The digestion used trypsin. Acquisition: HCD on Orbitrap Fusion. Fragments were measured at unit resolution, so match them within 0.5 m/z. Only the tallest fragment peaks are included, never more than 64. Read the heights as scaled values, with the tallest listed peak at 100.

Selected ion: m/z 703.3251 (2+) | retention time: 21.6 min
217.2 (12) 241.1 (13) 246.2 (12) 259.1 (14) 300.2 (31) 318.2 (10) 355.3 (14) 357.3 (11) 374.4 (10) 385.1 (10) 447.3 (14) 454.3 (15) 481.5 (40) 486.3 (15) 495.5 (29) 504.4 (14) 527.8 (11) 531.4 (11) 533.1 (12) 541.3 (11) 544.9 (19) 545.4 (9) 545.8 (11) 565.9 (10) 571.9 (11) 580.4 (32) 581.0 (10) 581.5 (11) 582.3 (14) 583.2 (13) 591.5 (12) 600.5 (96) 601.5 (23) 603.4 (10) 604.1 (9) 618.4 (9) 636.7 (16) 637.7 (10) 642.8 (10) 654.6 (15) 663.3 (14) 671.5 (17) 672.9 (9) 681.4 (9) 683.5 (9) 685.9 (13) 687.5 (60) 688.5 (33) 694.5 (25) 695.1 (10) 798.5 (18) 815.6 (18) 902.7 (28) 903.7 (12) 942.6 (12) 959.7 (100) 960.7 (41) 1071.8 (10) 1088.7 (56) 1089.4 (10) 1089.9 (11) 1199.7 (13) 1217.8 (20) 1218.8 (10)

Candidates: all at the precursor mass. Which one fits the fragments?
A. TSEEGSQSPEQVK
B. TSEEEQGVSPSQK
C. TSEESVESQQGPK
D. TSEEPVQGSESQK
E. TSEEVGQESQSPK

A

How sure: very strong
Annotation: y9 (959.7), y5 (600.5), y6 (687.5), y10 (1088.7), y9 iso1 (960.7), y6 iso1 (688.5), b3-H2O (300.2), y8 (902.7), precursor-H2O 2+ (694.5), y5 iso1 (601.5), y11 (1217.8), y7-NH3 (798.5), y7 (815.6), b4 (447.3), b5 (504.4), y11-H2O (1199.7), y8 iso1 (903.7), y9-NH3 (942.6), b6 (591.5), y11 iso1 (1218.8), y3 (374.4)